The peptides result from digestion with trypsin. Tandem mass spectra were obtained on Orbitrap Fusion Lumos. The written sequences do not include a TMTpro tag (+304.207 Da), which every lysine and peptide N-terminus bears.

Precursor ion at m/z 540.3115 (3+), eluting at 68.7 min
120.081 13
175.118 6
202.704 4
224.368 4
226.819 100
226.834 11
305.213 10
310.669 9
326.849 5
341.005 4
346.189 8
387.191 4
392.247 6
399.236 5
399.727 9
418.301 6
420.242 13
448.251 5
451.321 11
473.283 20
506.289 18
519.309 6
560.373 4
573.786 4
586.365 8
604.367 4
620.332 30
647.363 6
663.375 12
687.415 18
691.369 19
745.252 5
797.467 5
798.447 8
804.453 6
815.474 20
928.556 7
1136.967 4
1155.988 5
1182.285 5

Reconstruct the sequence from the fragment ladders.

The precursor at m/z 540.3115 with charge 3+ has a neutral mass of 1617.913 Da.

y series read C-terminus first; origin at water plus a proton (19.018):
y1 175.118: +156.100 = R
y? 473.283: +298.165 = a gap, left open
y? 586.365: +113.082 = L/I
y? 687.415: +101.050 = T
y? 815.474: +128.059 = Q
y? 928.556: +113.082 = L/I
Last y -> MH+ (whole peptide): 690.36 = a gap, left open

b fragments, read from the N-terminus, starting with one proton (1.007):
b1 392.247: +391.240 = S with the terminal +304.21
b2 506.289: +114.042 = N
b3 620.332: +114.043 = N
b4 691.369: +71.037 = A
b5 804.453: +113.084 = L/I

Sequence with mass gaps: SNNALQTL{298.165}R. Read L as L or I.

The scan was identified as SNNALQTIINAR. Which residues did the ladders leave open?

INA accounts for the 298.165 gap (calc. 298.164).
Peptide mass: 1617.912 Da (calculated).

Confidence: 99%
Ions assigned:
| m/z | ion |
|---|---|
| 175.118 | y(1) |
| 305.213 | tag ion |
| 392.247 | b(1) |
| 399.236 | y(7)-H2O^2 |
| 399.727 | y(7)-NH3^2 |
| 473.283 | y(4) |
| 506.289 | b(2) |
| 586.365 | y(5) |
| 620.332 | b(3) |
| 663.375 | a(4) |
| 687.415 | y(6) |
| 691.369 | b(4) |
| 797.467 | y(7)-H2O |
| 798.447 | y(7)-NH3 |
| 804.453 | b(5) |
| 815.474 | y(7) |
| 928.556 | y(8) |